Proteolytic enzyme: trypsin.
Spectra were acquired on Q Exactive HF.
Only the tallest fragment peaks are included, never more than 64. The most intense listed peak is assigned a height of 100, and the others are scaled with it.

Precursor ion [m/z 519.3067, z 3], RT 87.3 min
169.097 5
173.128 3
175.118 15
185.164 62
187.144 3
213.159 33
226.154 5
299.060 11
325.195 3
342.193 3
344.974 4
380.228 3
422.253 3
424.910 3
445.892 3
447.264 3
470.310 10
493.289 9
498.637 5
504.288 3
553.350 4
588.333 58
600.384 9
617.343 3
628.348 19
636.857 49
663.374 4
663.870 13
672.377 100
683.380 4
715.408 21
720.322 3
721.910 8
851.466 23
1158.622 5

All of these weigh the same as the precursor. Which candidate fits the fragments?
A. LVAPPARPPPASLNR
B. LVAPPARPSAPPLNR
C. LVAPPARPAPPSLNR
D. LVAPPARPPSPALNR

Candidate C. b and y ions matched to peaks: 8 for A, 8 for B, 10 for C and 8 for D.

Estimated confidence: 99%
Peak labels:
y1: 175.118
y6: 683.380
y6²⁺: 342.193
y8: 851.466
y9²⁺: 504.288
y11²⁺: 588.333
y12²⁺: 636.857
y12³⁺: 424.910
y13²⁺: 672.377
y14²⁺: 721.910
b2: 213.159
y11-NH3: 1158.622
y12-NH3²⁺: 628.348
y13-H2O²⁺: 663.374
y13-NH3²⁺: 663.870
a2: 185.164
AP internal: 169.097
PAR internal: 325.195